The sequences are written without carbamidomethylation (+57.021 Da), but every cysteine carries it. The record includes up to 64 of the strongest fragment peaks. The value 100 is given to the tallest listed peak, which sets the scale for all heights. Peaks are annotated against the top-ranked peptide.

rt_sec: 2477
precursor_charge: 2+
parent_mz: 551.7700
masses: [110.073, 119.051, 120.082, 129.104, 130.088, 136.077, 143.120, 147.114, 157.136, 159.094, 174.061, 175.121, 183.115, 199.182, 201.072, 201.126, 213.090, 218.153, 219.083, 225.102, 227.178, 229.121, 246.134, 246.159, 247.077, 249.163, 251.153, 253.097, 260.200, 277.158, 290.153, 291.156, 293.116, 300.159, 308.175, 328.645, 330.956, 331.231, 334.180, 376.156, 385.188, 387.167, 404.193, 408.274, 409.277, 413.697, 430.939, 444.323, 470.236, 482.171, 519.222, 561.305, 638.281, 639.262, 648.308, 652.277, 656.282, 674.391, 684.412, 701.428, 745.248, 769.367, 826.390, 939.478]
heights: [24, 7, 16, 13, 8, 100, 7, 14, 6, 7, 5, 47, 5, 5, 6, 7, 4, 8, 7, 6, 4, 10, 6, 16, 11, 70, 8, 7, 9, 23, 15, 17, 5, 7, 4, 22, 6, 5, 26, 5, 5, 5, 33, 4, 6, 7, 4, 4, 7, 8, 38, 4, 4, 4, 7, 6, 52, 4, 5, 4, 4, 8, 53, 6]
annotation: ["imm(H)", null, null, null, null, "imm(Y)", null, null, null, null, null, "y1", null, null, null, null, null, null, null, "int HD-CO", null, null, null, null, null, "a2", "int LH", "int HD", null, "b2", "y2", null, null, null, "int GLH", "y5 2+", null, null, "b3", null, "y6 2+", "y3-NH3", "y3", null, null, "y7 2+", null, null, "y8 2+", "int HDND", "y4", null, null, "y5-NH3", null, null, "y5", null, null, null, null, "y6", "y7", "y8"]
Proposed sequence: YLGLHDNDR (99%)
Modified residues: none | Elemental formula: C47H71N15O16 | Mass error: +4.6 ppm | Share of listed intensity explained: 67% | Measured neutral mass: 1101.525 Da

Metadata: The sample analysed here came from Homo sapiens. Ion dissociation was performed by HCD.